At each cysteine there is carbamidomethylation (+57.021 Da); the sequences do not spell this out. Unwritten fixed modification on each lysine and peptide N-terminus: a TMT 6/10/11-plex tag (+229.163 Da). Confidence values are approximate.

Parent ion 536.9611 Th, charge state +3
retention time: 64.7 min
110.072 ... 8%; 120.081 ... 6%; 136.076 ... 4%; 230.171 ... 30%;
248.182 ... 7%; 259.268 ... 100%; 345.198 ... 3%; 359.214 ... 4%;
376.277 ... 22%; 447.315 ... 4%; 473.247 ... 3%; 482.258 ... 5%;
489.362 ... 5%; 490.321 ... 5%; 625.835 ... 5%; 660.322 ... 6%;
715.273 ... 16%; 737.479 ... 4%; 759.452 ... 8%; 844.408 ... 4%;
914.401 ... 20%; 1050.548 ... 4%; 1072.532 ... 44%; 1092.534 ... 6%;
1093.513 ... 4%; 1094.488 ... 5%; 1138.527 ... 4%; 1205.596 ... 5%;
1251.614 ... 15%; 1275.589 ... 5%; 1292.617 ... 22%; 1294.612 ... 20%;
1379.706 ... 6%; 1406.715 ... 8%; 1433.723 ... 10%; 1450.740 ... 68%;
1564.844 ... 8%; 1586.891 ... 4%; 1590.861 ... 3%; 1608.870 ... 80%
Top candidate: ETFNETFLK, carrying a sodium ion in place of a proton (+21.982 Da) at an undetermined site
Match confidence: 40%
Alternatives: another sequence or form 60%
Neutral mass: 1607.861 Da
Interpreted peaks: imm F 120.081, cleaved tag 230.171, b1 359.214, y1 376.277, y2 489.362, y8 2+ 625.835, y4 737.479, prec 1608.870

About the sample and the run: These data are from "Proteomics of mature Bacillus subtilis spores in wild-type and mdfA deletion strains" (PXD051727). The sample comes from Bacillus subtilis PY79. The sample: strain: PY79; material: mature spores; extract: high pH reversed-phase peptide fraction; fraction: 4. For digestion, trypsin was used. MS instrument: Orbitrap Fusion.